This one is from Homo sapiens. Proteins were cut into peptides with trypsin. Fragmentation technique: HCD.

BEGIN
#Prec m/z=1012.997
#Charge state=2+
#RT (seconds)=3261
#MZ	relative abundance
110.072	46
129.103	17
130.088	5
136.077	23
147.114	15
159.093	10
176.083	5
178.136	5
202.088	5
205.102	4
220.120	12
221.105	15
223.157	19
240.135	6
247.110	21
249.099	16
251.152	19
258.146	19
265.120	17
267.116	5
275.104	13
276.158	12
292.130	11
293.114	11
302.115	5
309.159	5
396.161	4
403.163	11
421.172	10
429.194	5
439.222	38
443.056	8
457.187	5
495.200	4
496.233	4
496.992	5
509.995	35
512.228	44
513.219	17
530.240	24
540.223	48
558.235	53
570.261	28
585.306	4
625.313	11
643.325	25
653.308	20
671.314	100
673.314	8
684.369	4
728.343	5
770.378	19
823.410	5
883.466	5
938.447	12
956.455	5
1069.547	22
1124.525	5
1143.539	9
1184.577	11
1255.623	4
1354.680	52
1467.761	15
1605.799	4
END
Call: EYQHIGLDWLVTMYEK (high)
Modifications: none
Molecular formula: C94H137N21O27S
Theoretical neutral mass: 2023.9713 Da
Backbone bonds with an ion: 14 of 15
Observed mass: 2023.979 Da
Residues the ladder does not order: E1-Y2
Marked peaks: 147.11 [y1] | 276.16 [y2] | 439.22 [y3] | 570.26 [y4] | 770.38 [y6] | 883.47 [y7] | 1069.55 [y8] | 1184.58 [y9] | 1467.76 [y12] | 293.11 [b2] | 421.17 [b3] | 558.24 [b4] | 671.31 [b5] | 728.34 [b6] | 956.46 [b8] | 1255.62 [b10] | 1354.68 [b11] | 129.10 [y1-H2O] | 130.09 [y1-NH3] | 258.15 [y2-H2O] | 275.10 [b2-H2O] | 403.16 [b3-H2O] | 540.22 [b4-H2O] | 653.31 [b5-H2O] | 823.41 [b7-H2O] | 938.45 [b8-H2O] | 1124.53 [b9-H2O] | 265.12 [a2] | 530.24 [a4] | 643.33 [a5] | 223.16 [int. HI-CO] | 251.15 [int. HI] | 292.13 [int. YQ] | 302.12 [int. DW] | 396.16 [int. TMY] | 429.19 [int. YQH] | 110.07 [H immonium] | 136.08 [Y immonium] | 159.09 [W immonium]